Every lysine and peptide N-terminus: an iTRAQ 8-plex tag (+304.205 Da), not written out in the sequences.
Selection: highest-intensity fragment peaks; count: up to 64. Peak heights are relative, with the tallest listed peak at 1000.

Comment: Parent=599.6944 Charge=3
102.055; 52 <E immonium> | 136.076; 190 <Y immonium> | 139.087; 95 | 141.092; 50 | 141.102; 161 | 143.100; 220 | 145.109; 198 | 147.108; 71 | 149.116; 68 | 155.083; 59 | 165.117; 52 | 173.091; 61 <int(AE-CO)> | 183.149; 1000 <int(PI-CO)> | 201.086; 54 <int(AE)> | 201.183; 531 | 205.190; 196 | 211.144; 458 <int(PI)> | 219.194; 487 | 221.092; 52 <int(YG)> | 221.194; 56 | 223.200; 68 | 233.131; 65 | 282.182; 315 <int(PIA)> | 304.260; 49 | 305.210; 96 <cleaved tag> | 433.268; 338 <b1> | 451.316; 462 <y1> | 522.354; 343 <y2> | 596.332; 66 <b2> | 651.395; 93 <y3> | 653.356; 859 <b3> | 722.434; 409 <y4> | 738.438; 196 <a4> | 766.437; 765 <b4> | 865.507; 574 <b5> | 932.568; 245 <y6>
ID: QYGIVPIAEAK - 99%
Elemental formula: C69[13C]14H137N19[15N]2O22
Monoisotopic mass: 1796.0657 Da
Matched intensity: 73%
Bonds covered: 9 of 10
Protein match: Glycoprotein M6Aa (A0A3Q1FR76)
Protein's organism: Acanthochromis polyacanthus

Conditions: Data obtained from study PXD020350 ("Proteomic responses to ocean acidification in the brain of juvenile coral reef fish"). Origin (species): Acanthochromis polyacanthus. The sample: material: whole brain; time: juvenile, 5 weeks old; extract: protein, tryptic peptides, SCX fractionated; mixed channels: control and elevated CO2 (short-term, long-term, inter-generational) for sensitive and tolerant parental phenotypes. Peptides were produced with trypsin as the protease. Instrument | Q Exactive HF.